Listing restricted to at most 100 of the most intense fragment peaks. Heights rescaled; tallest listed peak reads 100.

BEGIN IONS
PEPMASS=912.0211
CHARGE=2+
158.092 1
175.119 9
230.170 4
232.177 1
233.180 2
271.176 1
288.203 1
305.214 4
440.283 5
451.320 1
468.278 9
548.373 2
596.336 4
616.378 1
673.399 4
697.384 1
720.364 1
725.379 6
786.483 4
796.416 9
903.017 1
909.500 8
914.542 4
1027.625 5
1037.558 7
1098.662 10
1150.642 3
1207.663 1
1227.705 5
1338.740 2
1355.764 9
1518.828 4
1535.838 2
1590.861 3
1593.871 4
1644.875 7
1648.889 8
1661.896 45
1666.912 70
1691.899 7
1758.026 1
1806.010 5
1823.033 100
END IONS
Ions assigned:
175.119: y1
288.203: y2
616.378: y5
673.399: y6
786.483: y7
914.542: y8
1027.625: y9
1098.662: y10
1227.705: y11
1355.764: y12
468.278: b1
596.336: b2
725.379: b3
796.416: b4
909.500: b5
1037.558: b6
1150.642: b7
1207.663: b8
1535.838: b11
158.092: y1-NH3
271.176: y2-NH3
1338.740: y12-NH3
440.283: a1
697.384: a3
903.017: precursor-H2O++
1823.033: precursor
305.214: cleaved tag
First choice: [TMTpro]-YQEALQLGSQLLR (0.99)
Mods: a TMTpro tag on the N-terminus
Calculated monoisotopic mass: 1822.0273 Da
Precursor mass error: +0.2 ppm
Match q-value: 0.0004
Measured neutral mass: 1822.028 Da
Stretches of unproven order: S9-L11

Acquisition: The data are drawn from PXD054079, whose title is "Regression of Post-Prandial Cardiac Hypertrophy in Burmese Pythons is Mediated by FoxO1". The material is from Python bivittatus. Conditions of this sample: material: heart ventricle tissue; mixed: pooled feeding timepoints (TMT multiplex). The peptides come from proteins digested with trypsin. The instrument in this experiment was Q Exactive HF-X. Processing: isotope clusters collapsed and converted to charge 1; other peaks left as measured.